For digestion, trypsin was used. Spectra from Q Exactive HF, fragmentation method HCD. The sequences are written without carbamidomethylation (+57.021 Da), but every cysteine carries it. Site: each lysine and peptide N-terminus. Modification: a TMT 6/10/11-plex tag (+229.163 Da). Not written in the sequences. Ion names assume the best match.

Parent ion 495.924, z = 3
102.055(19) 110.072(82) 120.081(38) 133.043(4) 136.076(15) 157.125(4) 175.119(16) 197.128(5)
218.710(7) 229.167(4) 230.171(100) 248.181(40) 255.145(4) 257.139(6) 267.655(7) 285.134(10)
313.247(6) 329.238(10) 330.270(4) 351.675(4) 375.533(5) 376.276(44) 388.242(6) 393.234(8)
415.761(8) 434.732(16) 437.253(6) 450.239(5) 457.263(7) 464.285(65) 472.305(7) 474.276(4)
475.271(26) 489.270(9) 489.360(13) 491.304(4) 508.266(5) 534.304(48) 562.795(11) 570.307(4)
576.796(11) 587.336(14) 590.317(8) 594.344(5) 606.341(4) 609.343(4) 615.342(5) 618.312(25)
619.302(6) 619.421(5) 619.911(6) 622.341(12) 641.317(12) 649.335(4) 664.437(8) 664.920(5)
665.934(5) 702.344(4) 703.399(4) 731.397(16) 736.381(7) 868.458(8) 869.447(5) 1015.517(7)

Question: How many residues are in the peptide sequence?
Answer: 11 amino acid residues.

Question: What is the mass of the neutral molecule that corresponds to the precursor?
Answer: Neutral mass = 3 × (m/z − 1.00728) = 1484.750 Da.

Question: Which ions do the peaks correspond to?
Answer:
230.171 whole tag
534.304 y4+
120.081 immonium F
475.271 b3+
175.119 y1+
136.076 immonium Y
622.341 b4+
736.381 b5+
267.655 y4++
457.263 b3-H2O+
437.253 y3+
388.242 b2+
594.344 a4+
649.335 y5+

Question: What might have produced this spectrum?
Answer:
1. SASFNTDPYVR	99%

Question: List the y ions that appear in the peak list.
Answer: y1, y3, y4 and y5.

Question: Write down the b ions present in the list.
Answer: b2, b3, b4 and b5.

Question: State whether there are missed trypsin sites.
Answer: Zero.

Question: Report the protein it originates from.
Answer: Protein argonaute-2 (Ago2, Q9QZ81), residues 386 to 396; the same sequence is also encoded elsewhere (other genes: 1).